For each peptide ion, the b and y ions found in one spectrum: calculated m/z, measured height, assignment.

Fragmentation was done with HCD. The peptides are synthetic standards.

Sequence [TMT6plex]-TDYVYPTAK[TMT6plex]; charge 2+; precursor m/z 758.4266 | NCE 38
323.210|10 y4++, 331.218|140 b1+
376.276|310 y1+, 446.245|1000 b2+
447.313|200 y2+, 548.361|70 y3+
609.308|520 b3+, 645.413|650 y4+
708.377|380 b4+, 808.477|200 y5+
871.440|170 b5+, 907.545|30 y6+
1069.540|10 b7+, 1070.608|40 y7+
1140.578|10 b8+, 1185.635|10 y8+

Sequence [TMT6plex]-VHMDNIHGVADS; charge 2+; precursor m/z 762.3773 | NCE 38
106.050|10 y1+, 221.077|30 y2+
292.114|20 y3+, 329.239|270 b1+
466.298|280 b2+, 470.250|210 b6++
538.779|430 b7++, 567.290|860 b8++
585.263|150 y6+, 597.338|110 b3+
616.824|130 b9++, 652.343|40 b10++
709.856|80 b11++, 712.365|370 b4+
826.408|1000 b5+, 939.492|670 b6+
1076.551|30 b7+, 1195.516|20 y11+

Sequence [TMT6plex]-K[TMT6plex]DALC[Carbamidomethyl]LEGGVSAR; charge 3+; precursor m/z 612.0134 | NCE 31
175.119|210 y1+, 246.156|20 y2+
294.218|60 b1++, 333.188|40 y3+
351.731|1000 b2++, 387.250|260 b3++
432.257|10 y4+, 443.792|280 b4++
474.732|20 y9++, 523.807|420 b5++
546.299|300 y6+, 580.349|240 b6++
644.870|360 b7++, 673.381|90 b8++
675.342|230 y7+, 701.892|230 b9++
751.426|140 b10++, 773.492|20 b3+
788.426|150 y8+, 794.942|100 b11++
830.461|70 b12++, 886.576|30 b4+
948.457|180 y9+, 1046.607|10 b5+
1061.541|70 y10+, 1132.578|220 y11+
1247.605|30 y12+

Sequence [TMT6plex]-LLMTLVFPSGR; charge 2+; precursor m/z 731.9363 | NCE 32
175.119|160 y1+, 232.140|30 y2+
343.254|660 b1+, 416.225|250 y4+
456.338|520 b2+, 563.294|240 y5+
587.379|350 b3+, 662.362|250 y6+
688.427|270 b4+, 775.446|210 y7+
801.511|510 b5+, 876.494|480 y8+
900.579|800 b6+, 1007.534|730 y9+
1047.647|650 b7+, 1120.618|1000 y10+
1231.732|20 b9+, 1288.754|80 b10+

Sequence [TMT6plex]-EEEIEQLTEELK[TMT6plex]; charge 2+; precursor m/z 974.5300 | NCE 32
359.213|490 b1+, 376.276|970 y1+
488.255|490 b2+, 489.360|690 y2+
617.298|1000 b3+, 618.402|480 y3+
730.382|590 b4+, 747.445|320 y4+
848.493|670 y5+, 859.425|760 b5+
961.577|410 y6+, 987.483|700 b6+
1089.635|330 y7+, 1100.567|470 b7+
1201.615|190 b8+, 1218.678|420 y8+
1330.658|180 b9+, 1459.700|330 b10+
1572.784|180 b11+, 1589.847|140 y11+

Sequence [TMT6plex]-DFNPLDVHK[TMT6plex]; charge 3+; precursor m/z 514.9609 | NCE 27
257.171|970 y2++, 306.705|1000 y3++
345.197|30 b1+, 364.219|180 y4++
376.276|470 y1+, 469.287|100 y6++
492.266|50 b2+, 513.335|490 y2+
584.303|90 b8++, 599.843|10 y8++
606.308|550 b3+, 612.403|90 y3+
727.430|210 y4+, 816.445|30 b5+
840.514|10 y5+, 931.472|280 b6+
1030.541|100 b7+

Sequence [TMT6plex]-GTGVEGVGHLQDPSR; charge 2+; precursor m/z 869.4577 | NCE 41
175.119|270 y1+, 262.151|20 y2+
287.192|70 b1+, 359.204|1000 y3+
388.239|50 b2+, 445.261|110 b3+
474.231|10 y4+, 512.275|50 b9++
544.329|90 b4+, 602.289|10 y5+
673.372|120 b5+, 690.359|20 b12++
715.373|20 y6+, 730.393|160 b6+
829.462|100 b7+, 852.432|10 y7+
886.483|190 b8+, 909.454|20 y8+
1023.542|60 b9+, 1065.544|70 y10+
1136.626|10 b10+, 1194.586|20 y11+
1350.676|20 y13+, 1379.712|40 b12+

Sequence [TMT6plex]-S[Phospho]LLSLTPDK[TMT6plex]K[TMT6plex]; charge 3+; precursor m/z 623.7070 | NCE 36
367.270|890 y2++, 376.276|490 y1+
397.169|190 b1+, 424.784|20 y3++
473.310|500 y4++, 510.253|30 b2+
523.834|220 y5++, 580.376|100 y6++
623.892|1000 y7++, 680.434|140 y8++
733.534|100 y2+, 736.976|100 y9++
848.561|30 y3+, 945.613|300 y4+
1046.661|70 y5+, 1246.777|30 y7+

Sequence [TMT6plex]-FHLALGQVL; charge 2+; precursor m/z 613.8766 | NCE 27
132.102|20 y1+, 231.170|80 y2+
349.713|100 b4++, 359.229|10 y3+
406.255|100 b5++, 416.250|20 y4+
434.766|90 b6++, 498.795|1000 b7++
514.298|40 b2+, 529.334|20 y5+
548.329|470 b8++, 627.382|50 b3+
698.419|100 b4+, 811.503|90 b5+
868.524|60 b6+, 996.583|60 b7+

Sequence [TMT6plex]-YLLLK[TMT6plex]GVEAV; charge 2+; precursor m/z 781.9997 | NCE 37
393.234|630 b1+, 506.318|580 b2+
545.375|440 b5++, 573.886|390 b6++
619.402|500 b3+, 623.420|550 b7++
687.942|1000 b8++, 723.460|310 b9++
732.486|670 b4+, 831.514|280 y6+
944.598|210 y7+, 1057.682|160 y8+
1170.766|200 y9+

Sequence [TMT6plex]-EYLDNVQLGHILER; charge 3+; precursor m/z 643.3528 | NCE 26
175.119|210 y1+, 304.162|60 y2+
334.198|200 y5++, 359.213|50 b1+
362.709|180 y6++, 417.246|170 y3+
419.251|200 y7++, 483.280|170 y8++
522.276|90 b2+, 530.330|170 y4+
532.814|140 y9++, 589.836|180 y10++
635.360|260 b3+, 667.389|260 y5+
699.864|200 b10++, 724.410|1000 y6+
750.387|430 b4+, 756.406|140 b11++
785.423|50 y13++, 812.948|70 b12++
837.494|720 y7+, 864.430|1000 b5+
877.470|260 b13++, 963.498|480 b6+
965.553|510 y8+, 1091.557|250 b7+
1204.641|90 b8+, 1261.663|90 b9+

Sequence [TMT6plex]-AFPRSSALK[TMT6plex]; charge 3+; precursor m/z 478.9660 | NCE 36
245.184|30 y2++, 301.207|320 b1+
351.218|350 b4++, 376.276|1000 y1+
394.734|40 b5++, 438.250|90 b6++
445.785|30 y6++, 448.276|870 b2+
473.769|80 b7++, 489.360|690 y2+
494.311|160 y7++, 530.311|100 b8++
560.397|310 y3+, 567.845|180 y8++
647.429|250 y4+, 734.461|400 y5+
1059.615|40 b8+

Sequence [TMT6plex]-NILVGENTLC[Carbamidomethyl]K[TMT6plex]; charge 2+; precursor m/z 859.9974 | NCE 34
344.213|1000 b1+, 376.276|360 y1+
457.297|810 b2+, 536.306|320 y2+
570.381|710 b3+, 649.390|100 y3+
669.450|320 b4+, 726.471|70 b5+
750.438|70 y4+, 855.514|80 b6+
864.481|100 y5+, 969.557|40 b7+
993.524|40 y6+, 1050.545|260 y7+
1070.604|40 b8+, 1149.614|120 y8+
1183.688|20 b9+, 1262.698|50 y9+